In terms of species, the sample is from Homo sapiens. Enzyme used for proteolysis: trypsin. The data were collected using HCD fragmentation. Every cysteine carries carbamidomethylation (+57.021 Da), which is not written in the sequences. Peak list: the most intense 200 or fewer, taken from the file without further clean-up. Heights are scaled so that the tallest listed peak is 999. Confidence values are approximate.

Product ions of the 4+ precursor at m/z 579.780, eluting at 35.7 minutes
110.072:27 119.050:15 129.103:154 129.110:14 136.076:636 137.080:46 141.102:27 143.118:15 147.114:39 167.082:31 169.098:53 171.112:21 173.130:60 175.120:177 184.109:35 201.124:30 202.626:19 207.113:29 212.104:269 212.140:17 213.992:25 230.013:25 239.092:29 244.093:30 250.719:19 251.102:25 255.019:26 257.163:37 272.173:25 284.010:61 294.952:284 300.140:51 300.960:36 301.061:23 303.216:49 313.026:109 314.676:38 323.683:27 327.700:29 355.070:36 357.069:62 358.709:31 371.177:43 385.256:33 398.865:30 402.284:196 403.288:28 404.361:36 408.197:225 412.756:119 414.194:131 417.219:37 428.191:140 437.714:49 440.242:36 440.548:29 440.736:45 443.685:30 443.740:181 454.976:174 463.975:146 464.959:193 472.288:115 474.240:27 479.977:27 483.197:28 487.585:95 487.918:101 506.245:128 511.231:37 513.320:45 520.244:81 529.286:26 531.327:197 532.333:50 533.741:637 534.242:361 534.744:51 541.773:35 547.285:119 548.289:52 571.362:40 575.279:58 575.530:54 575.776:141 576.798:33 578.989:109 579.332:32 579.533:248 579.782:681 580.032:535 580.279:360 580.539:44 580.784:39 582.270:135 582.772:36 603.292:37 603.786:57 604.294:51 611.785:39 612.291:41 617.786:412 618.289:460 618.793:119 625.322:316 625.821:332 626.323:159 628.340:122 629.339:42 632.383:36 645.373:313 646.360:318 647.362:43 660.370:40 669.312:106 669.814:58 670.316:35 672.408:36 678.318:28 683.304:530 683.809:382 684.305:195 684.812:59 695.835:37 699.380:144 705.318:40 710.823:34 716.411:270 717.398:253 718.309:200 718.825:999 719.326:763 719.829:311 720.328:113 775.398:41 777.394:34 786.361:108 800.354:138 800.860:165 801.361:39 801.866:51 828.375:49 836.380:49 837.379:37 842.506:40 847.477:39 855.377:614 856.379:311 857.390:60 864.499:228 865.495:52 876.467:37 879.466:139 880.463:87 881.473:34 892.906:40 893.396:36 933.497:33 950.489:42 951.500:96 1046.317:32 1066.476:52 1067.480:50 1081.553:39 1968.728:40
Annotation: 175.120 is y1 +R, 303.216 is y2 +K, 402.284 is y3 +V, 531.327 is y4 +E, 645.373 is y5 +N, 716.411 is y6 +A, 358.709 is y6²⁺, 879.466 is y7 +Y, 440.242 is y7²⁺, 1081.553 is y9 +MA, 576.798 is y10²⁺ +A, 625.322 is y11²⁺ +P, 417.219 is y11³⁺, 487.585 is y13³⁺ +PN, 603.292 is b5, 718.309 is b6 +D, 855.377 is b7 +H, 428.191 is b7²⁺, 1066.476 is b9 +PN, 533.741 is b9²⁺, 582.270 is b10²⁺ +P, 617.786 is b11²⁺ +A, 683.304 is b12²⁺ +M, 718.825 is b13²⁺ +A, 800.354 is b14²⁺ +Y, 892.906 is b16²⁺ +AN, 385.256 is y3-NH3, 513.320 is y4-H2O, 257.163 is y4-H2O²⁺, 628.340 is y5-NH3, 314.676 is y5-NH3²⁺, 699.380 is y6-NH3, 933.497 is y8-NH3, 300.140 is b3-H2O, 575.279 is precursor-NH3⁴⁺, 579.533 is precursor⁴⁺, 141.102 is int PA-CO, 169.098 is int PA, 184.109 is int PN-CO, 212.104 is int PN, 244.093 is int NE, 371.177 is int PAMA, 534.242 is int PAMAY, 110.072 is immonium H, 136.076 is immonium Y, 137.080 is immonium Y 13C, 403.288 is y3 13C, 487.918 is y13³⁺ 13C, 532.333 is y4 13C, 575.530 is precursor-NH3⁴⁺ 13C, 575.776 is precursor-NH3⁴⁺ 13C2, 579.782 is precursor⁴⁺ 13C, 580.032 is precursor⁴⁺ 13C2, 580.279 is precursor⁴⁺ 13C3, 582.772 is b10²⁺ 13C, 604.294 is b5 13C, 618.289 is b11²⁺ 13C, 618.793 is b11²⁺ 13C2, 625.821 is y11²⁺ 13C, 626.323 is y11²⁺ 13C2, 629.339 is y5-NH3 13C, 683.809 is b12²⁺ 13C, 684.305 is b12²⁺ 13C2, 684.812 is b12²⁺ 13C3, 719.326 is b13²⁺ 13C, 719.829 is b13²⁺ 13C2, 720.328 is b13²⁺ 13C3, 800.860 is b14²⁺ 13C, 801.361 is b14²⁺ 13C2, 801.866 is b14²⁺ 13C3, 856.379 is b7 13C, 857.390 is b7 13C2, 880.463 is y7 13C, 881.473 is y7 13C2, 1067.480 is b9 13C
Interpretation: GPYREDHPNPAMAYANEVKR as its M+1 isotope
Chance of being right: 0.90
Other possibilities: none close
Formula: C100H151N31O31S; Theoretical neutral mass: 2314.0913 Da; Share of listed intensity explained: 71%; Bonds covered: 14 of 19; Source protein: 5-phosphohydroxy-L-lysine phospho-lyase (PHYKPL, Q8IUZ5); Residues: 176-195; Protein's organism: Homo sapiens; Observed mass: 2315.091 Da (M+1 peak)